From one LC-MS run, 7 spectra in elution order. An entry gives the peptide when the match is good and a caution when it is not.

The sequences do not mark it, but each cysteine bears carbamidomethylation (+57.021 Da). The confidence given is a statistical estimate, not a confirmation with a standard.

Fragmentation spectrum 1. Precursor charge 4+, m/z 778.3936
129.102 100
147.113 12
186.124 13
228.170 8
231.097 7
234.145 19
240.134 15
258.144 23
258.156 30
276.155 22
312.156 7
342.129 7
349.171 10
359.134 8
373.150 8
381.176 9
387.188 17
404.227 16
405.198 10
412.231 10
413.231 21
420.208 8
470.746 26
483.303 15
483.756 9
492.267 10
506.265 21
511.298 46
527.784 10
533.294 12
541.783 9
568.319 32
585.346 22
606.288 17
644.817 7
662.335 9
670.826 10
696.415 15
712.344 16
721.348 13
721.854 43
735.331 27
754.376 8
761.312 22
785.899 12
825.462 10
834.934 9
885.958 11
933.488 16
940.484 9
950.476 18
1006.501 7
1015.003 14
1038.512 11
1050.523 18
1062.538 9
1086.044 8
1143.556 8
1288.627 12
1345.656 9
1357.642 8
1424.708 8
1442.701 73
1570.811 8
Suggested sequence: RTPGVGKEDAAEETVKPGPEEGTLEKEEK, firm
Elemental formula: C131H216N36O51 | Precursor mass error: +1.2 ppm | Matched intensity: 76% | Cleavages seen: 23 of 28
Assignments:
129.102 → y1-H2O
147.113 → y1
186.124 → int GK
228.170 → int VK
231.097 → int ET
258.144 → y2-H2O
258.156 → b2
276.155 → y2
381.176 → int PGPE
387.188 → y3-H2O
404.227 → b8-H2O²⁺
405.198 → y3
412.231 → b4
413.231 → b8²⁺
470.746 → b9²⁺
483.303 → a5
506.265 → b10²⁺
511.298 → b5
533.294 → y4
541.783 → b11²⁺
568.319 → b6
644.817 → y11²⁺
662.335 → y5
670.826 → b13²⁺
696.415 → b7
712.344 → b14-H2O²⁺
721.348 → b14²⁺
721.854 → y13²⁺
785.899 → y14²⁺
825.462 → b8
834.934 → b16²⁺
885.958 → y16²⁺
933.488 → y8
940.484 → b9
950.476 → y17²⁺
1015.003 → y18²⁺
1050.523 → y19²⁺
1062.538 → y9
1086.044 → y20²⁺
1143.556 → y21²⁺
1288.627 → y11
1345.656 → y12
1442.701 → y13

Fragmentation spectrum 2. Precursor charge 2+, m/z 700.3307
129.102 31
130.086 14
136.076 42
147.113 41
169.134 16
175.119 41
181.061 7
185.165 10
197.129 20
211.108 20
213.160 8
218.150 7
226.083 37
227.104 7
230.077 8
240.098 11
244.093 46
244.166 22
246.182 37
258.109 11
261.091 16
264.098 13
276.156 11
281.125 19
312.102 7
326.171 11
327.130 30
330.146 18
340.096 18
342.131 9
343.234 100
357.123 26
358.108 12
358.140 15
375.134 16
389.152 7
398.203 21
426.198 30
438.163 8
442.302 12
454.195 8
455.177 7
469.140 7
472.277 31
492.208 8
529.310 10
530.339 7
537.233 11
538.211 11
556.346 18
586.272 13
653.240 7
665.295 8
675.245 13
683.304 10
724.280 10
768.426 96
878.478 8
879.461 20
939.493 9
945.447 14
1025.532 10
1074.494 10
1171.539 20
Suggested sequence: ENMEQPN(deam)NVPVK, good
Elemental formula: C58H94N16O22S | Precursor mass error: +1.4 ppm | Matched intensity: 55% | Cleavages seen: 8 of 11
Assignments:
129.102 → y1-H2O
130.086 → y1-NH3
147.113 → y1
169.134 → int VP-CO
197.129 → int VP
226.083 → b2-H2O
230.077 → int N(deam)N
240.098 → int EQ-H2O
244.093 → b2
246.182 → y2
258.109 → int EQ
261.091 → int ME
327.130 → int PN(deam)N
343.234 → y3
357.123 → b3-H2O
358.108 → b3-NH3
375.134 → b3
389.152 → int MEQ
426.198 → int PN(deam)NV
442.302 → y4
556.346 → y5
768.426 → y7
879.461 → y8-NH3
1025.532 → y9

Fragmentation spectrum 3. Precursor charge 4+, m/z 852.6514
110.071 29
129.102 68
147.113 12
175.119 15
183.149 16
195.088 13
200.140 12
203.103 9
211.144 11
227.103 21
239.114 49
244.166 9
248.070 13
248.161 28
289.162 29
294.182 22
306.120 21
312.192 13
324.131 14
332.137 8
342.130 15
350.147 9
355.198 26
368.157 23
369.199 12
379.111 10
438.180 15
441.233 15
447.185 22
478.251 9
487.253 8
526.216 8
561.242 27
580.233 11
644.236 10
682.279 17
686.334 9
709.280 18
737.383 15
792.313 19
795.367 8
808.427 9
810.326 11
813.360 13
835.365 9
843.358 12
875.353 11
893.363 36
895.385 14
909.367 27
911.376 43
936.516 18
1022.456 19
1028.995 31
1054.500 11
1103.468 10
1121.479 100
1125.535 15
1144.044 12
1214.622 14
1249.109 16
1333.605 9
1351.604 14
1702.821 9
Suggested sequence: HTEPN(deam)ETTPLTEPEKGPVEAKPECQETETK, good
Elemental formula: C143H227N37O57S | Precursor mass error: +1.3 ppm | Matched intensity: 66% | Cleavages seen: 12 of 29
Assignments:
110.071 → H immonium
129.102 → y1-H2O
147.113 → y1
183.149 → int PL-CO
200.140 → int AK
203.103 → int TT
211.144 → int PL
227.103 → int EP
239.114 → b2
248.161 → y2
294.182 → int TPL-H2O
312.192 → int TPL
342.130 → int EPN(deam)
350.147 → b3-H2O
355.198 → int PEK
368.157 → b3
441.233 → int PLTE
447.185 → b8-H2O²⁺
478.251 → y4
561.242 → y9²⁺
580.233 → b5
644.236 → int PECQE
686.334 → y18³⁺
709.280 → b6
792.313 → b7-H2O
810.326 → b7
893.363 → b8-H2O
895.385 → y7
911.376 → b8
1028.995 → y18²⁺
1103.468 → y9-H2O
1121.479 → y9
1249.109 → y22²⁺
1351.604 → b12

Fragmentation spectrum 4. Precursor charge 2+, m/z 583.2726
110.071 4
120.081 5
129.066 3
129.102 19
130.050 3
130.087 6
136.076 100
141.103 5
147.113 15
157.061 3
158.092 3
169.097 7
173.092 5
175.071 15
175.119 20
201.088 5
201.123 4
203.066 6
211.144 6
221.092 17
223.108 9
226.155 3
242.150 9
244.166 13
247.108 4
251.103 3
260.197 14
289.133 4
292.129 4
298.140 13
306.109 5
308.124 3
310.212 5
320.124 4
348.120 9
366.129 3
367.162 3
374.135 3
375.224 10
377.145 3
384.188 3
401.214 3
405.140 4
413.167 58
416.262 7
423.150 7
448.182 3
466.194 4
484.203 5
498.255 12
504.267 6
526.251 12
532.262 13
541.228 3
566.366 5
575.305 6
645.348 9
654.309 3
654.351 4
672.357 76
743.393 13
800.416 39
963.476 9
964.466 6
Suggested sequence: N(deam)SYGAPAEDIK, firm
Elemental formula: C50H76N12O20 | Precursor mass error: +0.7 ppm | Matched intensity: 74% | Cleavages seen: 9 of 10
Assignments:
129.066 → int GA
129.102 → y1-H2O
130.087 → y1-NH3
136.076 → Y immonium
141.103 → int AP-CO
147.113 → y1
169.097 → int AP
173.092 → int AE-CO
175.071 → a2
201.088 → int AE
203.066 → b2
221.092 → int YG
223.108 → int SY-CO
251.103 → int SY
260.197 → y2
292.129 → int YGA
298.140 → int PAE
308.124 → int SYG
348.120 → b3-H2O
366.129 → b3
375.224 → y3
405.140 → b4-H2O
413.167 → int PAED
423.150 → b4
504.267 → y4
526.251 → int PAEDI
575.305 → y5
654.351 → y6-H2O
672.357 → y6
743.393 → y7
800.416 → y8
963.476 → y9

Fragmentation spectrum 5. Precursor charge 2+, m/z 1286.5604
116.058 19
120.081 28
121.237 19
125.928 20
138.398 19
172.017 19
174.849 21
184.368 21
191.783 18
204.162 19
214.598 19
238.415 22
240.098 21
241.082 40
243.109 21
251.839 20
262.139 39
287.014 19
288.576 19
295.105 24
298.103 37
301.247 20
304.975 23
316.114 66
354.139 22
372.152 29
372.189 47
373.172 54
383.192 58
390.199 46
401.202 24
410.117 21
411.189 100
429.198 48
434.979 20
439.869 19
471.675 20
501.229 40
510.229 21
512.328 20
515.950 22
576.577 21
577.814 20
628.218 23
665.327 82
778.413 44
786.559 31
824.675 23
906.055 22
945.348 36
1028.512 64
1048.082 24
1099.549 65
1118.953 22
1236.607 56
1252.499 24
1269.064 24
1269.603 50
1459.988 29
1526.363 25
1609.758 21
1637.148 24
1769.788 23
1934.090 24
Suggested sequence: EEGLMQNCNQMHASYLFQQDK at M+1, good
Elemental formula: C107H163N31O37S3 | Matched intensity: 51% | Cleavages seen: 11 of 20
Assignments:
120.081 → F immonium
241.082 → b2-H2O
243.109 → int QN
262.139 → y2
298.103 → b3-H2O
316.114 → b3
372.152 → int QQD
372.189 → y3-H2O
373.172 → y3-NH3
390.199 → y3
401.202 → a4
411.189 → b4-H2O
429.198 → b4
501.229 → y4-NH3
665.327 → y5
778.413 → y6
945.348 → b8-NH3
1028.512 → y8
1099.549 → y9
1236.607 → y10
1609.758 → y13
1769.788 → y14

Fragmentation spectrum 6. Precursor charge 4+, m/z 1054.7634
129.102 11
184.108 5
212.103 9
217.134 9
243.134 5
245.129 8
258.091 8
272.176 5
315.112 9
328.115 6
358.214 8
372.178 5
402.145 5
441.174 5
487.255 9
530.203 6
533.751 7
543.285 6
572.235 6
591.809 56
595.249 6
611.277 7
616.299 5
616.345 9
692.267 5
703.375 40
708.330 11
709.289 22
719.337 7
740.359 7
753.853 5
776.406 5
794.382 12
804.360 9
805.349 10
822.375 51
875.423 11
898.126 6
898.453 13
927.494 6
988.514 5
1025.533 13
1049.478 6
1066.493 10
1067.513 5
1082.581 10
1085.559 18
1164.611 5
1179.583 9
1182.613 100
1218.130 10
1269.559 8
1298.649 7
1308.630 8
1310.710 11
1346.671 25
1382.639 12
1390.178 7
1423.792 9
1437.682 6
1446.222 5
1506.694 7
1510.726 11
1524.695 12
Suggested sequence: NPGSTN(deam)HIPFLEESPCGSQISSEHSVIKPPLGDSPGSLSR, fair; else N(deam)PGSTNHIPFLEESPCGSQISSEHSVIKPPLGDSPGSLSR, speculative
The doubt is over which residue is modified.
Assignments (best match):
184.108 → a2
212.103 → b2
243.134 → int LE
245.129 → y2-NH3
258.091 → int PC
315.112 → int PCG
358.214 → y3-NH3
372.178 → int LEE
402.145 → int SPCG
441.174 → int STN(deam)H
487.255 → int PFLE
530.203 → int PCGSQ
533.751 → b10²⁺
543.285 → y11²⁺
572.235 → b6
591.809 → y12²⁺
595.249 → int PGSTN(deam)H
616.299 → int PFLEE
616.345 → y6
692.267 → b7-NH3
703.375 → y7
709.289 → b7
719.337 → b13²⁺
753.853 → b14-H2O²⁺
794.382 → a8
804.360 → b8-H2O
805.349 → b8-NH3
822.375 → b8
875.423 → y9
898.126 → y26³⁺
898.453 → y26³⁺ isotope
988.514 → y10
1025.533 → y20²⁺
1049.478 → b10-NH3
1066.493 → b10
1085.559 → y11
1164.611 → y12-H2O
1179.583 → b11
1182.613 → y12
1218.130 → y24²⁺
1308.630 → b12
1310.710 → y13
1346.671 → y26²⁺
1390.178 → y27²⁺
1423.792 → y14
1437.682 → b13
1506.694 → b14-H2O
1510.726 → y29-NH3²⁺
1524.695 → b14

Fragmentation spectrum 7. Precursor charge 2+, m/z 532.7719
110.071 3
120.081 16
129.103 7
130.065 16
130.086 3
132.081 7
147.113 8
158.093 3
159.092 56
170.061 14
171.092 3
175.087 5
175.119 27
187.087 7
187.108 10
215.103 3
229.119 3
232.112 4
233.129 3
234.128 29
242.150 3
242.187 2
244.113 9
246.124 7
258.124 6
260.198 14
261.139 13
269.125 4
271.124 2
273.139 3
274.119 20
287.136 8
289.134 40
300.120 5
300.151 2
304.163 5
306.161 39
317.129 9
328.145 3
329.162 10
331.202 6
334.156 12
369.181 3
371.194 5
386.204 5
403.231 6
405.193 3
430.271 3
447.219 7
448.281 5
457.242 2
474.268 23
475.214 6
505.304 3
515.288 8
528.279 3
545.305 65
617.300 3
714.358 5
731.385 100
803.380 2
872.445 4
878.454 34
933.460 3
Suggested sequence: WFWAAVER, firm
Elemental formula: C53H69N13O11 | Precursor mass error: +5.0 ppm | Matched intensity: 59% | Cleavages seen: 7 of 7
Assignments:
120.081 → F immonium
158.093 → y1-NH3
159.092 → W immonium
175.119 → y1
229.119 → int VE
242.150 → int AAV
258.124 → int WA
287.136 → y2-NH3
304.163 → y2
306.161 → a2
329.162 → int WAA
334.156 → b2
371.194 → int AAVE
386.204 → y3-NH3
403.231 → y3
405.193 → int FWA
457.242 → y4-NH3
474.268 → y4
528.279 → y5-NH3
545.305 → y5
714.358 → y6-NH3
731.385 → y6
878.454 → y7

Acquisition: Sample: Homo sapiens. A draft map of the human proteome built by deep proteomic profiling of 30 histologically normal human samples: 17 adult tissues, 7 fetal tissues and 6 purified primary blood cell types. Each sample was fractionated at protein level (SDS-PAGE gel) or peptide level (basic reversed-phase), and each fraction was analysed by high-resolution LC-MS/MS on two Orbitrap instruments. Experimental condition: clinical group: histologically normal; time: adult; material: frontal cortex; extract: basic reversed-phase peptide fractionation; method: basic reversed-phase fractionation, LTQ Orbitrap Elite; fraction: 11. The digesting enzyme was trypsin. Ion dissociation was performed by HCD.